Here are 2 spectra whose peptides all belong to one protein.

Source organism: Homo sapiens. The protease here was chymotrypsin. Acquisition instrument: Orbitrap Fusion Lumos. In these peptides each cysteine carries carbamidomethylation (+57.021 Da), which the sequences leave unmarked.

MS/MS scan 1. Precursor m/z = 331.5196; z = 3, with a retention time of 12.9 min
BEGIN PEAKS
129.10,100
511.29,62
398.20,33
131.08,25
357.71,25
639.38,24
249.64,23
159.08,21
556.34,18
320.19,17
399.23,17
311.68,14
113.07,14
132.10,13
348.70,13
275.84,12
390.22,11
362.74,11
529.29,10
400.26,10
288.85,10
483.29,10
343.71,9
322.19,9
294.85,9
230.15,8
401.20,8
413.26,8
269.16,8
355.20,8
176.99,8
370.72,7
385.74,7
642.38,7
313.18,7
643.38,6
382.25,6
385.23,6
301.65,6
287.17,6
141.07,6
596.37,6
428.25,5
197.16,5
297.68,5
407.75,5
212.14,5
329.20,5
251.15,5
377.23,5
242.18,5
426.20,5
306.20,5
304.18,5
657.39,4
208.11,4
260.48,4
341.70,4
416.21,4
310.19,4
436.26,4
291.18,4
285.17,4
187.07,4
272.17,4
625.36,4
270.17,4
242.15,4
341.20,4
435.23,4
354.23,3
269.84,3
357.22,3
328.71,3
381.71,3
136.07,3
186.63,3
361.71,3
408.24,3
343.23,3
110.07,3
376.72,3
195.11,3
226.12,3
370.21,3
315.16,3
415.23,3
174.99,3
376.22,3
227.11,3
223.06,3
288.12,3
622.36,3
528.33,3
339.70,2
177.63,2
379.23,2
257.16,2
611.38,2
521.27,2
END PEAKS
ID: GTKIKDAM(+15.99)I, very strong, 99%
Fragment matches: [(131.08, "a2"), (132.10, "y1"), (141.07, "b2-H2O"), (159.08, "b2"), (269.16, "b3-H2O"), (287.17, "b3"), (310.19, "precursor-CH4SO(3+)"), (313.18, "b6-H2O(2+)"), (322.19, "b6(2+)"), (348.70, "b7-H2O(2+)"), (357.71, "b7(2+)"), (382.25, "b4-H2O"), (400.26, "b4"), (401.20, "y4-CH4SO"), (529.29, "y5-CH4SO"), (625.36, "b6-H2O"), (642.38, "y6-CH4SO"), (643.38, "b6")]

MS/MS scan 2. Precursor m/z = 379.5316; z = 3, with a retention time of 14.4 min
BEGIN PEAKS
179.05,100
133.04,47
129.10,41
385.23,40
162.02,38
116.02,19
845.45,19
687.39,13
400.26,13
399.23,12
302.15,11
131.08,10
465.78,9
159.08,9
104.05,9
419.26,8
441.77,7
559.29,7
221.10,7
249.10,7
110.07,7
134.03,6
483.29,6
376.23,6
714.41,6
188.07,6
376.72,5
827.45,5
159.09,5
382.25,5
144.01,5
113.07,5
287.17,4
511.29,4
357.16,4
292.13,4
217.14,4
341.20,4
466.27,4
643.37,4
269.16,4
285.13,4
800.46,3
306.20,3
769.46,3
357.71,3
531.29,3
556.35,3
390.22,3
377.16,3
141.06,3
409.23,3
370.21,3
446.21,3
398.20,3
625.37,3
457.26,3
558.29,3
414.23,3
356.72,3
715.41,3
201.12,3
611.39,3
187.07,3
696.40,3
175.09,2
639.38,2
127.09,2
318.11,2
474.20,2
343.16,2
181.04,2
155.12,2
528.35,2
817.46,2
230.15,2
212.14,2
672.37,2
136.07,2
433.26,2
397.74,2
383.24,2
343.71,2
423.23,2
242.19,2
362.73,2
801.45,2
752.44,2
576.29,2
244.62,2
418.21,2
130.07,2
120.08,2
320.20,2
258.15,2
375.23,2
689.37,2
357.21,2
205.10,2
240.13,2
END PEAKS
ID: GTKIKDAMIC, very strong, 99%
Fragment matches: [(104.05, "imm M"), (131.08, "a2"), (133.04, "imm C(cam)"), (141.06, "b2-H2O"), (159.08, "b2"), (179.05, "y1"), (269.16, "b3-H2O"), (287.17, "b3"), (292.13, "y2"), (318.11, "int DAM"), (357.21, "int IKD"), (357.71, "b7(2+)"), (382.25, "b4-H2O"), (400.26, "b4"), (414.23, "b8-H2O(2+)"), (423.23, "b8(2+)"), (446.21, "int KDAM"), (528.35, "b5"), (625.37, "b6-H2O"), (643.37, "b6"), (696.40, "b7-H2O"), (714.41, "b7"), (817.46, "a8"), (827.45, "b8-H2O"), (845.45, "b8")]

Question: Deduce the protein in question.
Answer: Chymotrypsinogen A (P00766, Bos taurus).

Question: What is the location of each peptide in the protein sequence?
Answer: GTKIKDAMI (173-181), GTKIKDAMIC (173-182).

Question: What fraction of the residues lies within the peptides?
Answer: 4% of the protein: 10 of 245 residues.